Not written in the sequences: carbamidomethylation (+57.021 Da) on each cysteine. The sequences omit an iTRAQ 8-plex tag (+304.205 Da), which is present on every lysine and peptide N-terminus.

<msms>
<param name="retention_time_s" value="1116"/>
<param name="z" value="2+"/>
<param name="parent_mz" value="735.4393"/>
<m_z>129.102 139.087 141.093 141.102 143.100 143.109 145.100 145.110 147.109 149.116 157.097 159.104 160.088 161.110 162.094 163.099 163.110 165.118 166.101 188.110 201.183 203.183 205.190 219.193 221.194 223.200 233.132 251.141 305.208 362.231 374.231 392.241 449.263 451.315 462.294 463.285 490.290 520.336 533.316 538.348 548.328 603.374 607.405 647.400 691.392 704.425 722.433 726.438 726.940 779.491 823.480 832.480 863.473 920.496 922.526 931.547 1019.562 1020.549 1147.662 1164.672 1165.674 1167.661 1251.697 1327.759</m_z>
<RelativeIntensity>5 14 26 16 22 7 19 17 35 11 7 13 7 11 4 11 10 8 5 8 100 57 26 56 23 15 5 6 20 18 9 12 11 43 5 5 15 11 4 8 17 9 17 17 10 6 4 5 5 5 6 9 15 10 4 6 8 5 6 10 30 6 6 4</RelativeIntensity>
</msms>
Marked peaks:
451.315 y1
607.405 y3
779.491 y5
362.231 b1
463.285 b2
691.392 b4
863.473 b6
920.496 b7
1019.562 b8
726.438 prec-H2O^2
726.940 prec-H2O^2 M+1
Possible identities:
1. GTLDATGVK [firm, 98%]
Formula: C50[13C]14H112N16[15N]2O20
Theoretical neutral mass: 1468.8711 Da
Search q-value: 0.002
Protein match: Small ribosomal subunit protein uS12 (rpsL, B0JSE3)
Precursor neutral mass: 1468.864 Da
Order not shown by the fragments: L3-D4, A5-T6

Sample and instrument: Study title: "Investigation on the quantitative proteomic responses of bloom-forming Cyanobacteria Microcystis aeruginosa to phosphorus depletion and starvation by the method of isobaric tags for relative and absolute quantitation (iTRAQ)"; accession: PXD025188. The sample comes from Microcystis aeruginosa. Protease: trypsin. Acquired on Q Exactive HF with HCD.